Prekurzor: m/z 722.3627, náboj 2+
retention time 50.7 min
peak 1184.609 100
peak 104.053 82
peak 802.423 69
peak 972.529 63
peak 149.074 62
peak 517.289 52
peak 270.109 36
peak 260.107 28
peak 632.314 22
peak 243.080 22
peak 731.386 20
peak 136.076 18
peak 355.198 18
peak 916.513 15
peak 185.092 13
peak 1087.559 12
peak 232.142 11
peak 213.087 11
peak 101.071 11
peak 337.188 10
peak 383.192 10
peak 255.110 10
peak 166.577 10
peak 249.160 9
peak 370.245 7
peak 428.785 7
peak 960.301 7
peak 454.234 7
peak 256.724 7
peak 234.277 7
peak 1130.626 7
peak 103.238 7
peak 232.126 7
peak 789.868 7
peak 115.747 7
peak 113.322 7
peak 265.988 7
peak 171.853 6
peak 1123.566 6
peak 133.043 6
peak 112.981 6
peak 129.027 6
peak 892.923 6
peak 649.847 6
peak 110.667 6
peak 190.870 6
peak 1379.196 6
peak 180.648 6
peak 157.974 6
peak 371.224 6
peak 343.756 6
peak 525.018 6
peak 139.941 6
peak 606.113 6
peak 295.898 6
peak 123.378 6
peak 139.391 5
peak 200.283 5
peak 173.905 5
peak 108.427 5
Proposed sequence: MQPDGIAVDWVGR
Match probability: 99%
Elemental formula: C63H98N18O19S
Intensity explained: 61%
Backbone bonds with an ion: 8 of 12
Protein match: Low-density lipoprotein receptor-related protein 2 (LRP2, P98164)
Species: Homo sapiens
Fragment matches: 232.14 (y2); 517.29 (y4); 632.31 (y5); 731.39 (y6); 802.42 (y7); 972.53 (y9); 1087.56 (y10); 1184.61 (y11); 260.11 (b2); 243.08 (b2-NH3); 185.09 (PD-CO internal); 213.09 (PD internal); 270.11 (PDG internal); 383.19 (PDGI internal); 454.23 (PDGIA internal); 101.07 (Imm-Q); 104.05 (Imm-M)

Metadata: organism=Homo sapiens. Experimental condition: clinical group: histologically normal; time: adult; material: kidney; extract: basic reversed-phase peptide fractionation; method: basic reversed-phase fractionation, LTQ Orbitrap Velos; fraction: 23. The fragments were produced by HCD.